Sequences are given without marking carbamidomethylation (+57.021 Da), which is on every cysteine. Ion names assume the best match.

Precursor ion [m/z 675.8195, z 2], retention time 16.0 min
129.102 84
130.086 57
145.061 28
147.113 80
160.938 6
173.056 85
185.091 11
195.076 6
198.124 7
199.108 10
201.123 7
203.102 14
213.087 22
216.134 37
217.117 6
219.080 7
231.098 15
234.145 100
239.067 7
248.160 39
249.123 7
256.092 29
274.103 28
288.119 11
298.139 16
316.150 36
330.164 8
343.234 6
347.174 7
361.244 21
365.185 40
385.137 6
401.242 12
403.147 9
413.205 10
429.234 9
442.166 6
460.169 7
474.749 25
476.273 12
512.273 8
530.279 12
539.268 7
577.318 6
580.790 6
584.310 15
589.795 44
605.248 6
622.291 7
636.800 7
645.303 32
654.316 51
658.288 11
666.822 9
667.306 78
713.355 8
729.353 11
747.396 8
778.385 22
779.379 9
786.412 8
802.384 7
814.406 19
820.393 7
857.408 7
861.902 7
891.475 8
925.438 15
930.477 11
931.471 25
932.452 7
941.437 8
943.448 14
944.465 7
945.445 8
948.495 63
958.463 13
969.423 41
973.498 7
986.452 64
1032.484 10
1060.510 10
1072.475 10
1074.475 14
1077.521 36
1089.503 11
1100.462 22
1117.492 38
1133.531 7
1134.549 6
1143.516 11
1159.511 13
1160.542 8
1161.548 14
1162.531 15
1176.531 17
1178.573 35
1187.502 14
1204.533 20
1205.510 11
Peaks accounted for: {"147.113": "y(1)", "234.145": "y(2)", "365.185": "y(3)", "622.291": "y(5)", "778.385": "y(6)", "891.475": "y(7)", "948.495": "y(8)", "474.749": "y(8)++", "1077.521": "y(9)", "539.268": "y(9)++", "1178.573": "y(10)", "589.795": "y(10)++", "173.056": "b(1)", "274.103": "b(2)", "403.147": "b(3)", "460.169": "b(4)", "729.353": "b(6)", "857.408": "b(7)", "986.452": "b(8)", "1117.492": "b(9)", "1204.533": "b(10)", "129.102": "y(1)-H2O", "130.086": "y(1)-NH3", "216.134": "y(2)-H2O", "217.117": "y(2)-NH3", "347.174": "y(3)-H2O", "930.477": "y(8)-H2O", "931.471": "y(8)-NH3", "1060.510": "y(9)-NH3", "1161.548": "y(10)-NH3", "580.790": "y(10)-H2O++", "256.092": "b(2)-H2O", "385.137": "b(3)-H2O", "969.423": "b(8)-NH3", "1100.462": "b(9)-NH3", "1187.502": "b(10)-NH3", "145.061": "a(1)", "958.463": "a(8)", "1089.503": "a(9)", "1176.531": "a(10)", "666.822": "parent-H2O++", "667.306": "parent-NH3++", "203.102": "int. TE-CO", "213.087": "int. TE-H2O", "219.080": "int. MS", "231.098": "int. TE", "288.119": "int. TEG"}
Best hit: [Carbamyl]-ETEGLRQEMSK
Est. probability: 90%
Modified residues: carbamylation on the N-terminus | Formula: C53H91N17O22S | Monoisotopic mass: 1349.6245 Da | Precursor error: -0.1 ppm | Bond coverage: 10 of 10 | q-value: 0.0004 | Stretches of unproven order: none

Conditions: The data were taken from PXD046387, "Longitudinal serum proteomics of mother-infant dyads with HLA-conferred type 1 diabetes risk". The sample was taken from Homo sapiens. Experimental condition: material: cord blood serum; clinical group: HLA-conferred type 1 diabetes risk; time: birth. Proteolysis: trypsin. Instrument and fragmentation method: Q Exactive HF, HCD.